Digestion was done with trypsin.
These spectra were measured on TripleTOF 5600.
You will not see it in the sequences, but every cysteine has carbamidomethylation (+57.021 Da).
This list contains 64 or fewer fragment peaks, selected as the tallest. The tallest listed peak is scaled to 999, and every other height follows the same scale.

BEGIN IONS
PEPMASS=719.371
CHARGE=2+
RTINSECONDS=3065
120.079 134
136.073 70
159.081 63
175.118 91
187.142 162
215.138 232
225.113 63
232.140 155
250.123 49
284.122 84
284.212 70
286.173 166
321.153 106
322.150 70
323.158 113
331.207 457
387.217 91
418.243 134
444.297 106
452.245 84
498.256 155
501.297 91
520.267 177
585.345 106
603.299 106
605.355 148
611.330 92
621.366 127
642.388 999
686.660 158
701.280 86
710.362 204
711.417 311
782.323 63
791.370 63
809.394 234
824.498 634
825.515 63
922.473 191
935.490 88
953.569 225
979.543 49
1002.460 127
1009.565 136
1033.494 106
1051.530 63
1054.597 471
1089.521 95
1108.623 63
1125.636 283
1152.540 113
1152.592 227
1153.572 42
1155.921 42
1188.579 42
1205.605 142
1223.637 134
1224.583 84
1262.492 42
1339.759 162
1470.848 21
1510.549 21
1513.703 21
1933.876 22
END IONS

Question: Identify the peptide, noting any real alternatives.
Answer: TLATELS(+79.97)PTIVGR
Estimated confidence: very high, 99%

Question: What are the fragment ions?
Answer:
ion	m/z
y1 +R	175.118
y2 +G	232.140
y3 +V	331.207
y4 +I	444.297
y6 +PT	642.388
y7 +S(+79.97)	809.394
y8 +L	922.473
y9 +E	1051.530
b2 +TL	215.138
b3 +A	286.173
b4 +T	387.217
y7-H3PO4	711.417
y7-H2O	791.370
y8-H3PO4	824.498
y9-H2O	1033.494
y10-H3PO4	1054.597
y11-H3PO4	1125.636
y11-H2O	1205.605
y11-H2O++	603.299
b5-H2O	498.256
b6-H2O	611.330
b10-H3PO4	1009.565
b10-H2O	1089.521
b11-H3PO4	1108.623
b11-H2O	1188.579
a2	187.142
prec-H2O++	710.362

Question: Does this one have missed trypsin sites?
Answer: No missed sites.